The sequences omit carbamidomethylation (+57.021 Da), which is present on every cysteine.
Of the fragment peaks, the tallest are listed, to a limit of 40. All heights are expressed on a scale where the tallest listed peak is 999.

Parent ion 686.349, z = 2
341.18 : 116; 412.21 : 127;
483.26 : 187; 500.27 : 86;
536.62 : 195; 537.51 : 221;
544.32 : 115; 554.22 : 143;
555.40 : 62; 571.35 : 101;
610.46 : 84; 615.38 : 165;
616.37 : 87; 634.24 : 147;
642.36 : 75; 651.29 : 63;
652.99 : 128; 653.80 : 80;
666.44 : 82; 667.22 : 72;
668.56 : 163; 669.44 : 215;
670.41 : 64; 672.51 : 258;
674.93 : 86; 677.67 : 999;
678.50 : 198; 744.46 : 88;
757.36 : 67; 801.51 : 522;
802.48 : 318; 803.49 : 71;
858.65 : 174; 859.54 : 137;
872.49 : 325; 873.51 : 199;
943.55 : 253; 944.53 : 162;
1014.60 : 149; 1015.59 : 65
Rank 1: QSAAAAAGEANALAR
Reliability: confident
Other possibilities: none
Elemental formula: C55H94N20O21
Explained intensity: 63%
From protein: Uncharacterized protein (CHLRE_04g215950v5, A8J9P9)
Residues: 274-288
Taxon: Chlamydomonas reinhardtii
Measured neutral mass: 1370.683 Da
Residues the ladder does not order: Q1-A4, N11-R15
Interpreted peaks: 341.18 -> b4-NH3+, 412.21 -> b5-NH3+, 483.26 -> b6-NH3+, 500.27 -> b6+, 544.32 -> y5+, 554.22 -> b7-NH3+, 555.40 -> b7-NH3+ 13C, 571.35 -> b7+, 615.38 -> y6+, 616.37 -> y6+ 13C, 677.67 -> p-H2O++, 744.46 -> y7+, 757.36 -> b9+, 801.51 -> y8+, 802.48 -> y8+ 13C, 872.49 -> y9+, 873.51 -> y9+ 13C, 943.55 -> y10+, 944.53 -> y10+ 13C, 1014.60 -> y11+, 1015.59 -> y11+ 13C

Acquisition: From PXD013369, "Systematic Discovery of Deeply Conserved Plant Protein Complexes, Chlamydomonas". Sample from Chlamydomonas reinhardtii. The sample: run type: fraction series; strain: UTEX 2337 (cell wall-less); material: whole cells; extract: nuclear extract (CelLytic PN kit); method: size exclusion fractionation (BioSep-SEC-s4000), Orbitrap Fusion; fraction: 34. The protease used was trypsin. Fragment masses are of low resolution, good to about 0.5 m/z.